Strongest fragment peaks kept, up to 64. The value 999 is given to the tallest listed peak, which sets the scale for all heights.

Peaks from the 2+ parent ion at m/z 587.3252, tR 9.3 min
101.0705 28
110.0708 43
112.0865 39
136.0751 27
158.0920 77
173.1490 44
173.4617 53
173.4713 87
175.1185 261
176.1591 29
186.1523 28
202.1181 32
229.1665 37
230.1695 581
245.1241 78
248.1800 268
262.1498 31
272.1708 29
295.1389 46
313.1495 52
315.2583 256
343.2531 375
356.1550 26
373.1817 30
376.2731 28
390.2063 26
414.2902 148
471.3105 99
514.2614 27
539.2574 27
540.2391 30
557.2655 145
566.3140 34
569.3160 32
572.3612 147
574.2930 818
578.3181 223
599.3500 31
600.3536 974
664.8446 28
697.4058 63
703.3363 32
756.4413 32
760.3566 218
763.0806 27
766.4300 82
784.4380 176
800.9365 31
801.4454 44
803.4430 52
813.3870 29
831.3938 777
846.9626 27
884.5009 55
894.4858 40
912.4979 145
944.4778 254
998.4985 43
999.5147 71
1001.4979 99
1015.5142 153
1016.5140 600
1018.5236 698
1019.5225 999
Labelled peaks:
| m/z | ion |
|---|---|
| 101.0705 | imm. Q |
| 112.0865 | imm. R-NH3 |
| 158.0920 | y1-NH3 |
| 175.1185 | y1 |
| 230.1695 | cleaved tag |
| 245.1241 | y2-NH3 |
| 262.1498 | y2 |
| 295.1389 | internal PSQ-H2O |
| 313.1495 | internal PSQ |
| 315.2583 | a1 |
| 343.2531 | b1 |
| 373.1817 | y3-NH3 |
| 390.2063 | y3 |
| 414.2902 | b2 |
| 471.3105 | b3 |
| 557.2655 | y5-NH3 |
| 572.3612 | a4 |
| 574.2930 | y5 |
| 578.3181 | precursor-H2O²⁺ |
| 600.3536 | b4 |
| 697.4058 | b5 |
| 703.3363 | y6 |
| 756.4413 | a6 |
| 760.3566 | y7 |
| 766.4300 | b6-H2O |
| 784.4380 | b6 |
| 813.3870 | y8-H2O |
| 831.3938 | y8 |
| 884.5009 | a7 |
| 894.4858 | b7-H2O |
| 912.4979 | b7 |
Top candidate: (+229.16)-IAGEPSQSR
Reliability: secure
Modified residues: a TMT 6/10/11-plex tag on the N-terminus
Elemental formula: C46[13C]4H85N14[15N]O17
Mass error: +0.5 ppm
Backbone bonds with an ion: 8 of 8
Organism: Chaetomium thermophilum
Neutral mass: 1172.636 Da
Order not shown by the fragments: none

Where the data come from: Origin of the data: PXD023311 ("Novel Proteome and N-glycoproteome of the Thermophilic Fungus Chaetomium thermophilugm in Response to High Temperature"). The specimen is from Thermochaetoides thermophila. Recorded for this sample: strain: CGMCC 3.17990; material: mycelium; medium: CCM medium; time: 3 days growth; temperature: 30, 50 and 55 °C mixed in one TMT set; fraction: 14. Peptides were produced with trypsin as the protease. Fragmentation: HCD; instrument: Q Exactive Plus.